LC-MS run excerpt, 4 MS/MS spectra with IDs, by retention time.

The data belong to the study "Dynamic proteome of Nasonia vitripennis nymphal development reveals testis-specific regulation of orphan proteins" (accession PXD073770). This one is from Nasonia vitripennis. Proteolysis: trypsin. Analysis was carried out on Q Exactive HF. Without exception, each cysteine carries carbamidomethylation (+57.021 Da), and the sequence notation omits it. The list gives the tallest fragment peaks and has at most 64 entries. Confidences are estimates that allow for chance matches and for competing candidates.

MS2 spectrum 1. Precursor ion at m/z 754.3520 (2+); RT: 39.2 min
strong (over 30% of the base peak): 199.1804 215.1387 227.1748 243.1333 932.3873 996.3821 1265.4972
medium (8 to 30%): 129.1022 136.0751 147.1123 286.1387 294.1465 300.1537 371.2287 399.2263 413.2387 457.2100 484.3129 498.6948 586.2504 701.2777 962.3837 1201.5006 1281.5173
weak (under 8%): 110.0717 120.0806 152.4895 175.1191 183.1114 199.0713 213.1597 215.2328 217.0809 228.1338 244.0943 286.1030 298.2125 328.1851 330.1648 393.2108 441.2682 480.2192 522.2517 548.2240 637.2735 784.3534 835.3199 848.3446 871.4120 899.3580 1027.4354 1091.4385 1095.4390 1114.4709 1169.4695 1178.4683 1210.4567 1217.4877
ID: ILADVPCSGDGTM[Oxidation]R (0.90)
Cleavages seen: 6 of 13; Order not fixed by the main ion series: P6-D10, G11-M13
Fragment matches: 175.1191 [y1] | 199.1804 [a2] | 227.1748 [b2] | 286.1387 [int ADV] | 298.2125 [b3] | 300.1537 [int LAD] | 413.2387 [b4] | 480.2192 [y4] | 498.6948 [y9++] | 548.2240 [y10++] | 932.3873 [y9-CH4SO] | 996.3821 [y9] | 1095.4390 [y10] | 1281.5173 [y12]
Probably mixed in: LESSENFDEYM[Oxidation]K, 2+, precursor 754.31. Ions: 147.1123 [y1] | 243.1333 [b2] | 294.1465 [y2] | 330.1648 [b3] | 457.2100 [y3] | 586.2504 [y4] | 701.2777 [y5] | 848.3446 [y6] | 962.3837 [y7] | 1178.4683 [y9] | 1265.4972 [y10]

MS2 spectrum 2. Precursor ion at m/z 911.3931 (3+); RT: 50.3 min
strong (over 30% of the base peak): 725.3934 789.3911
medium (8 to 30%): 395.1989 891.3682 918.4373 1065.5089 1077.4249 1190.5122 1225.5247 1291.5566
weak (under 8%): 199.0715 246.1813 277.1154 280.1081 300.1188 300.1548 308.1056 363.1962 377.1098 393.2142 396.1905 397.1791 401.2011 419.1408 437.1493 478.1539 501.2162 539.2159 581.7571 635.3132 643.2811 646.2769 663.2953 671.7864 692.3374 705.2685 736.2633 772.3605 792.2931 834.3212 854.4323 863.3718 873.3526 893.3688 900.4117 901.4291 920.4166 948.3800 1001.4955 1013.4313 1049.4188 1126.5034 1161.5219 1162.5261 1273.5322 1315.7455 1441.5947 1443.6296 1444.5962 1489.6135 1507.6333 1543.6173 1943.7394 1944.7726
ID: AYHEGM[Oxidation]SVGEITSECFEPGNQM[Oxidation]VK (0.99)
Cleavages seen: 16 of 23; Order not fixed by the main ion series: A1-E4, G5-M6, S13-E14, N20-Q21, V23-K24
Fragment matches: 246.1813 [y2] | 277.1154 [int FE] | 280.1081 [int CF-CO] | 300.1548 [int GEI] | 308.1056 [int CF] | 363.1962 [y7-CH4SO++] | 377.1098 [int SEC] | 393.2142 [y3] | 395.1989 [y7++] | 397.1791 [int PGNQ] | 401.2011 [int GEIT] | 437.1493 [int ECF] | 501.2162 [b4] | 539.2159 [b10++] | 635.3132 [y5] | 643.2811 [int PGNQM[Oxidation]V] | 646.2769 [b12++] | 692.3374 [y6] | 705.2685 [b6] | 725.3934 [y7-CH4SO] | 772.3605 [y7-NH3] | 789.3911 [y7] | 792.2931 [b7] | 834.3212 [b15++] | 854.4323 [y8-CH4SO] | 863.3718 [a8] | 873.3526 [b8-H2O] | 891.3682 [b8] | 900.4117 [y8-H2O] | 918.4373 [y8] | 948.3800 [b9] | 1001.4955 [y9-CH4SO] | 1013.4313 [b10-CH4SO] | 1049.4188 [b19++] | 1065.5089 [y9] | 1077.4249 [b10] | 1190.5122 [b11] | 1225.5247 [y10] | 1273.5322 [b12-H2O] | 1291.5566 [b12] | 1441.5947 [y12] | 1443.6296 [b14-CH4SO] | 1489.6135 [b14-H2O] | 1507.6333 [b14]

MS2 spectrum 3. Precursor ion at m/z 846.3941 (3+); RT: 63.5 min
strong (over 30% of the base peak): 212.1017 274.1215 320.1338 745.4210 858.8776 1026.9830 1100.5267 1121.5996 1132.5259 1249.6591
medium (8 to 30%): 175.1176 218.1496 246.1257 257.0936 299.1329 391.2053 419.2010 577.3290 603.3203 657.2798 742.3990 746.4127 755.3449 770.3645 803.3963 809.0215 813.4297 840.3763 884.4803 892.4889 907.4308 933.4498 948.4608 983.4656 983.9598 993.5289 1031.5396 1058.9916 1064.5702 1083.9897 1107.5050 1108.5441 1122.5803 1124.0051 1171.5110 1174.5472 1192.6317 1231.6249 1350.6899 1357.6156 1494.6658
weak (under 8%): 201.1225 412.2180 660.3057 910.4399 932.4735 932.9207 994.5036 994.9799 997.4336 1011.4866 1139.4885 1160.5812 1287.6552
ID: LCPNSTGAEIHSVCTEAGM[Oxidation]FAIR (0.99)
Cleavages seen: 12 of 22; Order not fixed by the main ion series: L1-C2, G7-I10, S12-V13, A17-I22
Fragment matches: 175.1176 [y1] | 246.1257 [a2] | 274.1215 [b2] | 299.1329 [int PNS] | 391.2053 [y7++] | 755.3449 [y21+++] | 840.3763 [p-H2O+++] | 910.4399 [y8] | 932.9207 [y17++] | 983.4656 [y18++] | 983.9598 [y18++ M+1] | 1011.4866 [y9] | 1026.9830 [y19++] | 1083.9897 [y20++] | 1100.5267 [y21-CH4SO++] | 1124.0051 [y21-NH3++] | 1132.5259 [y21++] | 1171.5110 [y10] | 1357.6156 [y12] | 1494.6658 [y13]

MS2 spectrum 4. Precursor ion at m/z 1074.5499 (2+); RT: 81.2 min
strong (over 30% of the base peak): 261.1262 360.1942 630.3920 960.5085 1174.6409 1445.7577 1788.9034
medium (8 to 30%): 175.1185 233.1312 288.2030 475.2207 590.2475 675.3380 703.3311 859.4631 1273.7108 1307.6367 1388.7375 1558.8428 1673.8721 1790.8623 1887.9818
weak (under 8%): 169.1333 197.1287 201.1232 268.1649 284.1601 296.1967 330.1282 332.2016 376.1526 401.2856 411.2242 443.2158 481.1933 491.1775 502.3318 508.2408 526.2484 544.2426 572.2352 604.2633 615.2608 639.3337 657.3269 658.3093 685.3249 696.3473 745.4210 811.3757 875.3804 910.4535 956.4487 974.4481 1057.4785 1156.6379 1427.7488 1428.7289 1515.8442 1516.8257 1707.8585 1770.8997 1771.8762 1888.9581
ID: M[Oxidation]LVDDIGDVTITNDGATILR (0.99)
Cleavages seen: 16 of 19; Order not fixed by the main ion series: M1-L2, T10-I11, G15-A16
Fragment matches: 175.1185 [y1] | 197.1287 [b2-CH4SO] | 201.1232 [int VT] | 233.1312 [a2] | 261.1262 [b2] | 288.2030 [y2] | 296.1967 [b3-CH4SO] | 330.1282 [int VDD] | 332.2016 [a3] | 360.1942 [b3] | 401.2856 [y3] | 411.2242 [b4-CH4SO] | 443.2158 [int LVDD] | 475.2207 [b4] | 502.3318 [y4] | 526.2484 [b5-CH4SO] | 572.2352 [b5-H2O] | 590.2475 [b5] | 630.3920 [y6] | 639.3337 [b6-CH4SO] | 675.3380 [a6] | 685.3249 [b6-H2O] | 703.3311 [b6] | 745.4210 [y7] | 859.4631 [y8] | 875.3804 [b8] | 910.4535 [b9-CH4SO] | 960.5085 [y9] | 974.4481 [b9] | 1057.4785 [b10-H2O] | 1156.6379 [y11-H2O] | 1174.6409 [y11] | 1273.7108 [y12] | 1388.7375 [y13] | 1427.7488 [y14-H2O] | 1428.7289 [y14-NH3] | 1445.7577 [y14] | 1558.8428 [y15] | 1673.8721 [y16] | 1770.8997 [y17-H2O] | 1771.8762 [y17-NH3] | 1788.9034 [y17]